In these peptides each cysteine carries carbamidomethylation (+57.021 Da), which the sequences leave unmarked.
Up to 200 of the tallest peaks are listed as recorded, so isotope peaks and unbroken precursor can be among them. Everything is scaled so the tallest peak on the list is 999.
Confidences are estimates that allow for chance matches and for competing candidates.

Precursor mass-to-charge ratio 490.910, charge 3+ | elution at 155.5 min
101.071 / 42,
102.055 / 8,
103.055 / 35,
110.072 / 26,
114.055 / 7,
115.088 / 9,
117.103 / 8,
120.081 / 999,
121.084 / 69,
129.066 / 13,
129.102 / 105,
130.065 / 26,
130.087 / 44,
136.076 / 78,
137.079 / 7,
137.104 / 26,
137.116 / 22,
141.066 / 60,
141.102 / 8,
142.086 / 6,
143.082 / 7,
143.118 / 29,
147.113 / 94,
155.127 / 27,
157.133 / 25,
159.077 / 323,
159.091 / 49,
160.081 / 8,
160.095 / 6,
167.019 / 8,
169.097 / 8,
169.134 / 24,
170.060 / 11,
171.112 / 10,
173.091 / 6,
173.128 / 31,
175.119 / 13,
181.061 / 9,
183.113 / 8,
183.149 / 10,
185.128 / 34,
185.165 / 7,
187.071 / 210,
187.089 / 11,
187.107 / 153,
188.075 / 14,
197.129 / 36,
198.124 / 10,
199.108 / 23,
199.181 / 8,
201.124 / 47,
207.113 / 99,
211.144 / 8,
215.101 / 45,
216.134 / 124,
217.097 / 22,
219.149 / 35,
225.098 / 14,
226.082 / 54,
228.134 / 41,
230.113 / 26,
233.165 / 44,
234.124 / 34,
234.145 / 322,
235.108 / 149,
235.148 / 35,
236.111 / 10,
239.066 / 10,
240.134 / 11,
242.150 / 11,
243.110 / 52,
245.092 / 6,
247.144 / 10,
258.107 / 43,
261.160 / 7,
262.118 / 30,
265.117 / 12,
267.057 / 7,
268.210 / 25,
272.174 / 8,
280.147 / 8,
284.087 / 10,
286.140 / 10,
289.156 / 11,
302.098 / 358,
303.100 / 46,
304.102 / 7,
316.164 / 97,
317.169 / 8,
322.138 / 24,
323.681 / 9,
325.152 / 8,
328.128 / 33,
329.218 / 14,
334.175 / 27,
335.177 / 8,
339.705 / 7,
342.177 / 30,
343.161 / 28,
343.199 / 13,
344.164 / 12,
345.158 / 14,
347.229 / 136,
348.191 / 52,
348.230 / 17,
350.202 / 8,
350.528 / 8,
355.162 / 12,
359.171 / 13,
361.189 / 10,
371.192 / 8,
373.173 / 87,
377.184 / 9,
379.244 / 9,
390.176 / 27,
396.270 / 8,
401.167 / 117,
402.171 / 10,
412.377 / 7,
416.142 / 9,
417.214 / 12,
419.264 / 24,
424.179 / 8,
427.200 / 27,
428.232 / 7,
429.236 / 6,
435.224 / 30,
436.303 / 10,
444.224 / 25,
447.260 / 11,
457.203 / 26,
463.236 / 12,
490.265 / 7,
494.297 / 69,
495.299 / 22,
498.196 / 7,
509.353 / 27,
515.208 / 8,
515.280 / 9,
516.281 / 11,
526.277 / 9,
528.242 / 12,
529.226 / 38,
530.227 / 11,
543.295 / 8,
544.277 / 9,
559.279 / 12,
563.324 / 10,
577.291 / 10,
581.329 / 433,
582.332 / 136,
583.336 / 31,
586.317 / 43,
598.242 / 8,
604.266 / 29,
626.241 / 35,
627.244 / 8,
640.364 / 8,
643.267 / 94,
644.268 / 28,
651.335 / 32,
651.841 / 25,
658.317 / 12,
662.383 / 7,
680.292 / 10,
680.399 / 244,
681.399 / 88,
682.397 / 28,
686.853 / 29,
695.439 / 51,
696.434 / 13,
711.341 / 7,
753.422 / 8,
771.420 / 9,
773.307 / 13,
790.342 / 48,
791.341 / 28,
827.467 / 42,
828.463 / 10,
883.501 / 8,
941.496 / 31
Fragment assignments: 147.113 -> y1 | 234.145 -> y2 | 347.229 -> y3 | 494.297 -> y4 | 581.329 -> y5 | 680.399 -> y6 | 827.467 -> y7 | 187.071 -> b2 | 302.098 -> b3 | 401.167 -> b4 | 529.226 -> b5 | 643.267 -> b6 | 790.342 -> b7 | 129.102 -> y1-H2O | 130.087 -> y1-NH3 | 216.134 -> y2-H2O | 329.218 -> y3-H2O | 563.324 -> y5-H2O | 662.383 -> y6-H2O | 526.277 -> y9-H2O^2 | 284.087 -> b3-H2O | 626.241 -> b6-NH3 | 773.307 -> b7-NH3 | 159.077 -> a2 | 373.173 -> a4 | 169.097 -> VS-H2O internal | 173.128 -> IS-CO internal | 183.113 -> IS-H2O internal | 187.107 -> VS internal | 201.124 -> IS internal | 207.113 -> SF-CO internal | 215.101 -> DV internal | 217.097 -> SF-H2O internal | 219.149 -> FV-CO internal | 228.134 -> VQ internal | 233.165 -> FI-CO internal | 234.124 -> NF-CO internal | 235.108 -> SF internal | 243.110 -> QN internal | 247.144 -> FV internal | 261.160 -> FI internal | 262.118 -> NF internal | 286.140 -> ADV internal | 316.164 -> FVS-H2O internal | 334.175 -> FVS internal | 342.177 -> VQN internal | 343.161 -> DVQ internal | 348.191 -> SFI internal | 361.189 -> NFV internal | 390.176 -> QNF internal | 435.224 -> SFIS internal | 447.260 -> VSFI internal | 457.203 -> DVQN internal | 101.071 -> immonium Q | 120.081 -> immonium F | 121.084 -> immonium F 13C | 160.081 -> a2 13C | 188.075 -> b2 13C | 235.148 -> y2 13C | 236.111 -> SF internal 13C | 303.100 -> b3 13C | 304.102 -> b3 13C2 | 317.169 -> FVS-H2O internal 13C | 335.177 -> FVS internal 13C | 344.164 -> DVQ internal 13C | 348.230 -> y3 13C | 402.171 -> b4 13C | 495.299 -> y4 13C | 530.227 -> b5 13C | 582.332 -> y5 13C | 583.336 -> y5 13C2 | 627.244 -> b6-NH3 13C | 644.268 -> b6 13C | 681.399 -> y6 13C | 682.397 -> y6 13C2 | 791.341 -> b7 13C | 828.463 -> y7 13C
Peptide candidates:
1) DADVQNFVSFISK selected as M+1 - 0.85
Mods: none
Chemical formula: C66H100N16O22
Monoisotopic mass: 1468.7198 Da
Bonds covered: 11 of 12
Protein match: Enoyl-CoA delta isomerase 1, mitochondrial (ECI1, P42126)
Position in protein: 271-283
Taxon: Homo sapiens
Neutral mass: 1469.708 Da (M+1 peak)
Order not fixed by the main ion series: D1-A2

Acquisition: In terms of species, the sample is from Homo sapiens. Sample conditions: material: prostate tissue, formalin-fixed paraffin-embedded; method: Super-SILAC spike-in standard, SAX fractionation, Q Exactive; extract: whole cell protein extract, FASP digest. Enzymatic digestion was performed using trypsin. Fragmentation was carried out by HCD.